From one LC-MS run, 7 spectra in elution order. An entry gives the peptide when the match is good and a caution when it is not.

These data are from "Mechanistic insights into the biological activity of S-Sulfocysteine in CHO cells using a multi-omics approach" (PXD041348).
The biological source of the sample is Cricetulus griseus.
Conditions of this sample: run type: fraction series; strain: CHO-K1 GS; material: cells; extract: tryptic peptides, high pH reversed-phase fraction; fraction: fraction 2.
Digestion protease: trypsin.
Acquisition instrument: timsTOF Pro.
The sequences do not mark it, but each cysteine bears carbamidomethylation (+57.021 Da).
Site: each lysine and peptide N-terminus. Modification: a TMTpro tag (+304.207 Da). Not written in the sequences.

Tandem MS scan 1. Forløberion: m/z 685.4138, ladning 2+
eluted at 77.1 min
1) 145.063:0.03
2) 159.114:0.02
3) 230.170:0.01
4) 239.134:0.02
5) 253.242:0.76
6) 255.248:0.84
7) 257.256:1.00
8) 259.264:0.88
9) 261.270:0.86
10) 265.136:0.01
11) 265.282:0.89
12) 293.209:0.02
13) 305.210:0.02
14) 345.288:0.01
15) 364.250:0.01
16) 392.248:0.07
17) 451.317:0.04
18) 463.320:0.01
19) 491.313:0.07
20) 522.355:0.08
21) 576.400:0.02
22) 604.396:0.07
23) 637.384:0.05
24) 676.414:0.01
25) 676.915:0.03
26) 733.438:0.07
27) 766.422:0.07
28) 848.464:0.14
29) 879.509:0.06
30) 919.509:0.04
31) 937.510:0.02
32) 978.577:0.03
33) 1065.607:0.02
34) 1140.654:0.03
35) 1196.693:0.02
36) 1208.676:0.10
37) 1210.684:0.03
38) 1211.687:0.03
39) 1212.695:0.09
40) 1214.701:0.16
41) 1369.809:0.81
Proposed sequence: SVIEDAK - probable, 90%
Calculated monoisotopic mass: 1368.8110 Da
Precursor mass error: +1.5 ppm
Peak assignments:
1) 145.063:0.03 = ?
2) 159.114:0.02 = ?
3) 230.170:0.01 = ?
4) 239.134:0.02 = ?
5) 253.242:0.76 = ?
6) 255.248:0.84 = ?
7) 257.256:1.00 = ?
8) 259.264:0.88 = ?
9) 261.270:0.86 = ?
10) 265.136:0.01 = ?
11) 265.282:0.89 = ?
12) 293.209:0.02 = ?
13) 305.210:0.02 = ?
14) 345.288:0.01 = ?
15) 364.250:0.01 = a1
16) 392.248:0.07 = b1
17) 451.317:0.04 = y1
18) 463.320:0.01 = a2
19) 491.313:0.07 = b2
20) 522.355:0.08 = y2
21) 576.400:0.02 = a3
22) 604.396:0.07 = b3
23) 637.384:0.05 = y3
24) 676.414:0.01 = parent-H2O 2+
25) 676.915:0.03 = ?
26) 733.438:0.07 = b4
27) 766.422:0.07 = y4
28) 848.464:0.14 = b5
29) 879.509:0.06 = y5
30) 919.509:0.04 = b6
31) 937.510:0.02 = ?
32) 978.577:0.03 = y6
33) 1065.607:0.02 = ?
34) 1140.654:0.03 = ?
35) 1196.693:0.02 = ?
36) 1208.676:0.10 = ?
37) 1210.684:0.03 = ?
38) 1211.687:0.03 = ?
39) 1212.695:0.09 = ?
40) 1214.701:0.16 = ?
41) 1369.809:0.81 = parent

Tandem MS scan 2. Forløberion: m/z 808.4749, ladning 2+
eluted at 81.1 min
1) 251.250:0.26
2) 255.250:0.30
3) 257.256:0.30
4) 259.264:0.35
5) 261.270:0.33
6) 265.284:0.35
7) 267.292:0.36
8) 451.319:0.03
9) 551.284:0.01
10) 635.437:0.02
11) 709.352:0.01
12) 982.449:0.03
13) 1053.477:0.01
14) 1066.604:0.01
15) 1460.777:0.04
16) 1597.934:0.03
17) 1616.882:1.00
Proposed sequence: TVLEETSTK - uncertain, 60%; or other - uncertain, 40%
Peak assignments:
1) 251.250:0.26 = ?
2) 255.250:0.30 = ?
3) 257.256:0.30 = ?
4) 259.264:0.35 = ?
5) 261.270:0.33 = ?
6) 265.284:0.35 = ?
7) 267.292:0.36 = ?
8) 451.319:0.03 = y1
9) 551.284:0.01 = ?
10) 635.437:0.02 = ?
11) 709.352:0.01 = ?
12) 982.449:0.03 = ?
13) 1053.477:0.01 = ?
14) 1066.604:0.01 = ?
15) 1460.777:0.04 = ?
16) 1597.934:0.03 = ?
17) 1616.882:1.00 = ?

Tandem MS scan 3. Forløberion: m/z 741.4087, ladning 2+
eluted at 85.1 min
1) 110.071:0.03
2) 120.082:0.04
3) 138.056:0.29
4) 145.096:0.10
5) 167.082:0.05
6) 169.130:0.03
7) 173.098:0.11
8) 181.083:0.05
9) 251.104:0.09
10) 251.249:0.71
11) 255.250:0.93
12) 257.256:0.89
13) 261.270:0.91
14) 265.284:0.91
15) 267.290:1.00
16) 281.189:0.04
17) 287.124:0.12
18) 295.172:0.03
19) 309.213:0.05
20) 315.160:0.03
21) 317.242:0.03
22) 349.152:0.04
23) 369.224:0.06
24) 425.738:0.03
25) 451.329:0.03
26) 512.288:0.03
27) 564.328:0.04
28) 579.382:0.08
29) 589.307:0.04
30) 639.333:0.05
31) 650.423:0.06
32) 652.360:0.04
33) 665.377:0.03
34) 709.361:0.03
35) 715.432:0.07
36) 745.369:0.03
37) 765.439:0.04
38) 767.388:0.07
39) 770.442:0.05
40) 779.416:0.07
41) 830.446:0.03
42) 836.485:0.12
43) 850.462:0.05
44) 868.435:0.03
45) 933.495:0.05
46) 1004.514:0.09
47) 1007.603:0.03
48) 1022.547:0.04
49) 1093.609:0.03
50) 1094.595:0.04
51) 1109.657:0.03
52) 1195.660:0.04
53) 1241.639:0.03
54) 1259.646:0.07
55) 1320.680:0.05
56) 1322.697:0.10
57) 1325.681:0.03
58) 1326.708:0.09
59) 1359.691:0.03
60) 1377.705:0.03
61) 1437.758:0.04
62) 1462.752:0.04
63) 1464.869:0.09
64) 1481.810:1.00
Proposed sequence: AFEDTYK - probable, 90%
Calculated monoisotopic mass: 1480.8059 Da
Precursor mass error: -2.1 ppm
Protein: Tudor domain-containing protein 7 (Tdrd7, A0A8C2N1B9)
Location: 385-391
Peak assignments:
1) 110.071:0.03 = ?
2) 120.082:0.04 = Imm-F
3) 138.056:0.29 = ?
4) 145.096:0.10 = ?
5) 167.082:0.05 = ?
6) 169.130:0.03 = ?
7) 173.098:0.11 = ?
8) 181.083:0.05 = ?
9) 251.104:0.09 = ?
10) 251.249:0.71 = ?
11) 255.250:0.93 = ?
12) 257.256:0.89 = ?
13) 261.270:0.91 = ?
14) 265.284:0.91 = ?
15) 267.290:1.00 = ?
16) 281.189:0.04 = ?
17) 287.124:0.12 = ?
18) 295.172:0.03 = ?
19) 309.213:0.05 = ?
20) 315.160:0.03 = ?
21) 317.242:0.03 = ?
22) 349.152:0.04 = ?
23) 369.224:0.06 = ?
24) 425.738:0.03 = ?
25) 451.329:0.03 = ?
26) 512.288:0.03 = ?
27) 564.328:0.04 = ?
28) 579.382:0.08 = ?
29) 589.307:0.04 = ?
30) 639.333:0.05 = ?
31) 650.423:0.06 = ?
32) 652.360:0.04 = b3
33) 665.377:0.03 = ?
34) 709.361:0.03 = ?
35) 715.432:0.07 = y3
36) 745.369:0.03 = ?
37) 765.439:0.04 = ?
38) 767.388:0.07 = b4
39) 770.442:0.05 = ?
40) 779.416:0.07 = ?
41) 830.446:0.03 = ?
42) 836.485:0.12 = ?
43) 850.462:0.05 = ?
44) 868.435:0.03 = b5
45) 933.495:0.05 = ?
46) 1004.514:0.09 = ?
47) 1007.603:0.03 = ?
48) 1022.547:0.04 = ?
49) 1093.609:0.03 = ?
50) 1094.595:0.04 = ?
51) 1109.657:0.03 = ?
52) 1195.660:0.04 = ?
53) 1241.639:0.03 = ?
54) 1259.646:0.07 = ?
55) 1320.680:0.05 = ?
56) 1322.697:0.10 = ?
57) 1325.681:0.03 = ?
58) 1326.708:0.09 = ?
59) 1359.691:0.03 = ?
60) 1377.705:0.03 = ?
61) 1437.758:0.04 = ?
62) 1462.752:0.04 = ?
63) 1464.869:0.09 = ?
64) 1481.810:1.00 = parent

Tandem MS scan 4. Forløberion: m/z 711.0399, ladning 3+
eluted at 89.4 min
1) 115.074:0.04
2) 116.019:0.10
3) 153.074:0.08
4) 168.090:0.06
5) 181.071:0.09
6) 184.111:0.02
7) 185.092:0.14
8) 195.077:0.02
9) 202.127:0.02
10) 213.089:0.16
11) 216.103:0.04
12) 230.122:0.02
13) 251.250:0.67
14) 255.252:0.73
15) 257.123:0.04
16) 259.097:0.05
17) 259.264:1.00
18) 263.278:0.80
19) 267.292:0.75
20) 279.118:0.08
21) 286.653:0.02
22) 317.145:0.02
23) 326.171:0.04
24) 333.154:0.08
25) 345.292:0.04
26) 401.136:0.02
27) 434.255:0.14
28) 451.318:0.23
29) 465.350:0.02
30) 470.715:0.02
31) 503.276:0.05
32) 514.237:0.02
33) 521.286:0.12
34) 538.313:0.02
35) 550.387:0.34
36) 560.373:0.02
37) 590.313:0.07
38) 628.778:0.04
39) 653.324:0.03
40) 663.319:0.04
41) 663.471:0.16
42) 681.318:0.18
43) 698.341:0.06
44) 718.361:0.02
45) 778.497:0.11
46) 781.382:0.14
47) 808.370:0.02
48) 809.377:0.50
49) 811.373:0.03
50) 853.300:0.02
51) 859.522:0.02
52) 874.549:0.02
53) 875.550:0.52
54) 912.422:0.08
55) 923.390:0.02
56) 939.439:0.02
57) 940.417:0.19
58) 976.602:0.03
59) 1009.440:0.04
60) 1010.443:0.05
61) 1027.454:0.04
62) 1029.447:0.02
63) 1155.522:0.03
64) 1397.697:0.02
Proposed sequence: ESCQMSQTPDIVK - secure, 99%
Calculated monoisotopic mass: 2130.0946 Da
Precursor mass error: +1.5 ppm
Peak assignments:
1) 115.074:0.04 = ?
2) 116.019:0.10 = ?
3) 153.074:0.08 = ?
4) 168.090:0.06 = ?
5) 181.071:0.09 = ?
6) 184.111:0.02 = ?
7) 185.092:0.14 = ?
8) 195.077:0.02 = ?
9) 202.127:0.02 = ?
10) 213.089:0.16 = ?
11) 216.103:0.04 = ?
12) 230.122:0.02 = ?
13) 251.250:0.67 = ?
14) 255.252:0.73 = ?
15) 257.123:0.04 = ?
16) 259.097:0.05 = ?
17) 259.264:1.00 = ?
18) 263.278:0.80 = ?
19) 267.292:0.75 = ?
20) 279.118:0.08 = ?
21) 286.653:0.02 = ?
22) 317.145:0.02 = internal-SQT
23) 326.171:0.04 = internal-PDI
24) 333.154:0.08 = ?
25) 345.292:0.04 = ?
26) 401.136:0.02 = ?
27) 434.255:0.14 = b1
28) 451.318:0.23 = y1
29) 465.350:0.02 = ?
30) 470.715:0.02 = ?
31) 503.276:0.05 = b2-H2O
32) 514.237:0.02 = ?
33) 521.286:0.12 = b2
34) 538.313:0.02 = ?
35) 550.387:0.34 = y2
36) 560.373:0.02 = ?
37) 590.313:0.07 = ?
38) 628.778:0.04 = ?
39) 653.324:0.03 = a3
40) 663.319:0.04 = ?
41) 663.471:0.16 = y3
42) 681.318:0.18 = b3
43) 698.341:0.06 = ?
44) 718.361:0.02 = ?
45) 778.497:0.11 = y4
46) 781.382:0.14 = a4
47) 808.370:0.02 = ?
48) 809.377:0.50 = b4
49) 811.373:0.03 = ?
50) 853.300:0.02 = ?
51) 859.522:0.02 = ?
52) 874.549:0.02 = ?
53) 875.550:0.52 = y5
54) 912.422:0.08 = a5
55) 923.390:0.02 = b5-NH3
56) 939.439:0.02 = ?
57) 940.417:0.19 = b5
58) 976.602:0.03 = y6
59) 1009.440:0.04 = b6-H2O
60) 1010.443:0.05 = ?
61) 1027.454:0.04 = b6
62) 1029.447:0.02 = ?
63) 1155.522:0.03 = ?
64) 1397.697:0.02 = ?

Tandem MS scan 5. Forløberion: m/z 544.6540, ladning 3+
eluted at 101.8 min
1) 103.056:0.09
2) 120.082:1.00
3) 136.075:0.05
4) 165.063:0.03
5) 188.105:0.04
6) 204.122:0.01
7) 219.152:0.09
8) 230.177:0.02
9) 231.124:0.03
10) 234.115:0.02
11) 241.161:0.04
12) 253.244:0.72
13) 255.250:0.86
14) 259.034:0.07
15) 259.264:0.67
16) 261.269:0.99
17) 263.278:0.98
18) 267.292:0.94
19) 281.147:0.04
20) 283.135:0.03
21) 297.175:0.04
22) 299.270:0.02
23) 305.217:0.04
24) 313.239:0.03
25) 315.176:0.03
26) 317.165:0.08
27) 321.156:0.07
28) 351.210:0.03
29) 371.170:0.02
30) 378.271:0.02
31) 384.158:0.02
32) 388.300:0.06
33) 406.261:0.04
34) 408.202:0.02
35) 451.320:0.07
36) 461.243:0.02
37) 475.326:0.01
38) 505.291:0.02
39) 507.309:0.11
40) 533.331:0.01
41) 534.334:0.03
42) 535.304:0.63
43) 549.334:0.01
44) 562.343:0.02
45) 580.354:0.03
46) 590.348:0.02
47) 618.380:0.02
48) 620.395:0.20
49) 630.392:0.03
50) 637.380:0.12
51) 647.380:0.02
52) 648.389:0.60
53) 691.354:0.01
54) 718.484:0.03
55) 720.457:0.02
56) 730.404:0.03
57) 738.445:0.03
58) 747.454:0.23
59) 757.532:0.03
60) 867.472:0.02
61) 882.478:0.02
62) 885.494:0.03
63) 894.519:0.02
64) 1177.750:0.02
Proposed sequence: TEIVFTGEK - secure, 99%
Calculated monoisotopic mass: 1630.9427 Da
Precursor mass error: -1.6 ppm
Protein: Vigilin (Hdlbp, G3H4V0)
Location: 266-274
Peak assignments:
1) 103.056:0.09 = ?
2) 120.082:1.00 = Imm-F
3) 136.075:0.05 = ?
4) 165.063:0.03 = ?
5) 188.105:0.04 = ?
6) 204.122:0.01 = ?
7) 219.152:0.09 = ?
8) 230.177:0.02 = ?
9) 231.124:0.03 = ?
10) 234.115:0.02 = ?
11) 241.161:0.04 = ?
12) 253.244:0.72 = ?
13) 255.250:0.86 = ?
14) 259.034:0.07 = ?
15) 259.264:0.67 = ?
16) 261.269:0.99 = ?
17) 263.278:0.98 = ?
18) 267.292:0.94 = ?
19) 281.147:0.04 = ?
20) 283.135:0.03 = ?
21) 297.175:0.04 = ?
22) 299.270:0.02 = ?
23) 305.217:0.04 = ?
24) 313.239:0.03 = ?
25) 315.176:0.03 = ?
26) 317.165:0.08 = ?
27) 321.156:0.07 = ?
28) 351.210:0.03 = ?
29) 371.170:0.02 = ?
30) 378.271:0.02 = a1
31) 384.158:0.02 = ?
32) 388.300:0.06 = ?
33) 406.261:0.04 = b1
34) 408.202:0.02 = ?
35) 451.320:0.07 = y1
36) 461.243:0.02 = ?
37) 475.326:0.01 = ?
38) 505.291:0.02 = ?
39) 507.309:0.11 = a2
40) 533.331:0.01 = ?
41) 534.334:0.03 = ?
42) 535.304:0.63 = b2
43) 549.334:0.01 = y7 2+
44) 562.343:0.02 = y2-H2O
45) 580.354:0.03 = y2
46) 590.348:0.02 = ?
47) 618.380:0.02 = ?
48) 620.395:0.20 = a3
49) 630.392:0.03 = ?
50) 637.380:0.12 = y3
51) 647.380:0.02 = ?
52) 648.389:0.60 = b3
53) 691.354:0.01 = ?
54) 718.484:0.03 = ?
55) 720.457:0.02 = ?
56) 730.404:0.03 = ?
57) 738.445:0.03 = y4
58) 747.454:0.23 = b4
59) 757.532:0.03 = ?
60) 867.472:0.02 = ?
61) 882.478:0.02 = ?
62) 885.494:0.03 = y5
63) 894.519:0.02 = b5
64) 1177.750:0.02 = ?

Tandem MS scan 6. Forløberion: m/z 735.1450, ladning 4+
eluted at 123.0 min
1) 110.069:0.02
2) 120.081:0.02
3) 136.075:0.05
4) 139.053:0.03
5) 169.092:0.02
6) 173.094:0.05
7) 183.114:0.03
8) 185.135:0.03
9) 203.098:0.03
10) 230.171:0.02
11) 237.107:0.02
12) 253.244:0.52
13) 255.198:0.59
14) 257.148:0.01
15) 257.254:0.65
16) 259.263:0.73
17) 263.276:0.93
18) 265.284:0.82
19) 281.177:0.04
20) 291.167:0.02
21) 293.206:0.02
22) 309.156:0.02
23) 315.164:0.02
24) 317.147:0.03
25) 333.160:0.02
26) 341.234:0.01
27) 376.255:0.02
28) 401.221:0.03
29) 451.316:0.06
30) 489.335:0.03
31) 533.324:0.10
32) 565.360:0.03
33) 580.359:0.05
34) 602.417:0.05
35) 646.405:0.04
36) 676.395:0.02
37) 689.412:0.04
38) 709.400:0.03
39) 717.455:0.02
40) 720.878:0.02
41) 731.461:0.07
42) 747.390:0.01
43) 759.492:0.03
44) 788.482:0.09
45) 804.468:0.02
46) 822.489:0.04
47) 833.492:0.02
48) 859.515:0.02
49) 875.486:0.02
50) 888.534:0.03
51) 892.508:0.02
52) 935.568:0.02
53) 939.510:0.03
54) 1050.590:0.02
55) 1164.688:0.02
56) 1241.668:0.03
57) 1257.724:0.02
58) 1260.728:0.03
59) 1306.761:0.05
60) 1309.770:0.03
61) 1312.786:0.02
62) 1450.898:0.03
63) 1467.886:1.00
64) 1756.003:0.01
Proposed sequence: AILEGAGQNVEAECSVLAQQNK - probable, 90%
Calculated monoisotopic mass: 2936.5523 Da
Precursor mass error: -0.5 ppm
Peak assignments:
1) 110.069:0.02 = ?
2) 120.081:0.02 = ?
3) 136.075:0.05 = ?
4) 139.053:0.03 = ?
5) 169.092:0.02 = ?
6) 173.094:0.05 = ?
7) 183.114:0.03 = ?
8) 185.135:0.03 = ?
9) 203.098:0.03 = ?
10) 230.171:0.02 = ?
11) 237.107:0.02 = ?
12) 253.244:0.52 = ?
13) 255.198:0.59 = ?
14) 257.148:0.01 = ?
15) 257.254:0.65 = ?
16) 259.263:0.73 = ?
17) 263.276:0.93 = ?
18) 265.284:0.82 = ?
19) 281.177:0.04 = ?
20) 291.167:0.02 = ?
21) 293.206:0.02 = ?
22) 309.156:0.02 = ?
23) 315.164:0.02 = ?
24) 317.147:0.03 = ?
25) 333.160:0.02 = ?
26) 341.234:0.01 = ?
27) 376.255:0.02 = b1
28) 401.221:0.03 = ?
29) 451.316:0.06 = y1
30) 489.335:0.03 = b2
31) 533.324:0.10 = ?
32) 565.360:0.03 = y2
33) 580.359:0.05 = ?
34) 602.417:0.05 = b3
35) 646.405:0.04 = ?
36) 676.395:0.02 = y3-NH3
37) 689.412:0.04 = ?
38) 709.400:0.03 = ?
39) 717.455:0.02 = ?
40) 720.878:0.02 = ?
41) 731.461:0.07 = b4
42) 747.390:0.01 = ?
43) 759.492:0.03 = ?
44) 788.482:0.09 = b5
45) 804.468:0.02 = ?
46) 822.489:0.04 = ?
47) 833.492:0.02 = ?
48) 859.515:0.02 = b6
49) 875.486:0.02 = y5-NH3
50) 888.534:0.03 = ?
51) 892.508:0.02 = y5
52) 935.568:0.02 = ?
53) 939.510:0.03 = ?
54) 1050.590:0.02 = ?
55) 1164.688:0.02 = ?
56) 1241.668:0.03 = ?
57) 1257.724:0.02 = b10
58) 1260.728:0.03 = ?
59) 1306.761:0.05 = ?
60) 1309.770:0.03 = ?
61) 1312.786:0.02 = ?
62) 1450.898:0.03 = ?
63) 1467.886:1.00 = ?
64) 1756.003:0.01 = ?

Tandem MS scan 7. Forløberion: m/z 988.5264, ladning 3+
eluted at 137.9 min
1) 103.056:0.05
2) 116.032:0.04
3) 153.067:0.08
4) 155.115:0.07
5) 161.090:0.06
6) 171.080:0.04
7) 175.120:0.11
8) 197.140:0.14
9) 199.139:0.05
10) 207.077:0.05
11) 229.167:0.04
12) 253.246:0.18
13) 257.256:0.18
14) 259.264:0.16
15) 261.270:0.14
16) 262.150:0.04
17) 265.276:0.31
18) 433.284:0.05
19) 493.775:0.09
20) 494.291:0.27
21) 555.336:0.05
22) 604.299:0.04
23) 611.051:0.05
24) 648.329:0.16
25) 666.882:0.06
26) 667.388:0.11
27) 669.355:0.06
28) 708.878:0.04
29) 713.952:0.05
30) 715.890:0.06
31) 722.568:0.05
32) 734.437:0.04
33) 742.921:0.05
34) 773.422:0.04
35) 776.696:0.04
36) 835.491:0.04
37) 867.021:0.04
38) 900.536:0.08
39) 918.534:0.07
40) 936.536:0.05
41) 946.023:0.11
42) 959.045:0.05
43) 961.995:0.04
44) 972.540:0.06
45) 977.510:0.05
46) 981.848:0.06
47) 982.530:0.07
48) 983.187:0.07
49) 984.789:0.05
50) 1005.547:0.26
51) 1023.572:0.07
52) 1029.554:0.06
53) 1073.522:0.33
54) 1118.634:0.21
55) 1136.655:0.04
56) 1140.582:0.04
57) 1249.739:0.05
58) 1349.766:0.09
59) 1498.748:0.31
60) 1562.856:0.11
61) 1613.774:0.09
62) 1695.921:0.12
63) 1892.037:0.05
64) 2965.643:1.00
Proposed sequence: QLSTTTSILTDPSQLPEQASEAVSR - secure, 99%
Calculated monoisotopic mass: 2962.5420 Da
Precursor mass error: +5.2 ppm
Peak assignments:
1) 103.056:0.05 = ?
2) 116.032:0.04 = ?
3) 153.067:0.08 = ?
4) 155.115:0.07 = ?
5) 161.090:0.06 = ?
6) 171.080:0.04 = ?
7) 175.120:0.11 = y1
8) 197.140:0.14 = ?
9) 199.139:0.05 = ?
10) 207.077:0.05 = ?
11) 229.167:0.04 = ?
12) 253.246:0.18 = ?
13) 257.256:0.18 = ?
14) 259.264:0.16 = ?
15) 261.270:0.14 = ?
16) 262.150:0.04 = y2
17) 265.276:0.31 = ?
18) 433.284:0.05 = ?
19) 493.775:0.09 = ?
20) 494.291:0.27 = ?
21) 555.336:0.05 = ?
22) 604.299:0.04 = ?
23) 611.051:0.05 = ?
24) 648.329:0.16 = y6
25) 666.882:0.06 = ?
26) 667.388:0.11 = ?
27) 669.355:0.06 = ?
28) 708.878:0.04 = ?
29) 713.952:0.05 = ?
30) 715.890:0.06 = ?
31) 722.568:0.05 = ?
32) 734.437:0.04 = b4
33) 742.921:0.05 = ?
34) 773.422:0.04 = ?
35) 776.696:0.04 = ?
36) 835.491:0.04 = b5
37) 867.021:0.04 = ?
38) 900.536:0.08 = ?
39) 918.534:0.07 = b6-H2O
40) 936.536:0.05 = b6
41) 946.023:0.11 = ?
42) 959.045:0.05 = ?
43) 961.995:0.04 = y18-H2O 2+
44) 972.540:0.06 = ?
45) 977.510:0.05 = ?
46) 981.848:0.06 = ?
47) 982.530:0.07 = parent-H2O 3+
48) 983.187:0.07 = ?
49) 984.789:0.05 = ?
50) 1005.547:0.26 = b7-H2O
51) 1023.572:0.07 = b7
52) 1029.554:0.06 = ?
53) 1073.522:0.33 = y10
54) 1118.634:0.21 = b8-H2O
55) 1136.655:0.04 = b8
56) 1140.582:0.04 = ?
57) 1249.739:0.05 = b9
58) 1349.766:0.09 = ?
59) 1498.748:0.31 = y14
60) 1562.856:0.11 = b12
61) 1613.774:0.09 = y15
62) 1695.921:0.12 = ?
63) 1892.037:0.05 = ?
64) 2965.643:1.00 = ?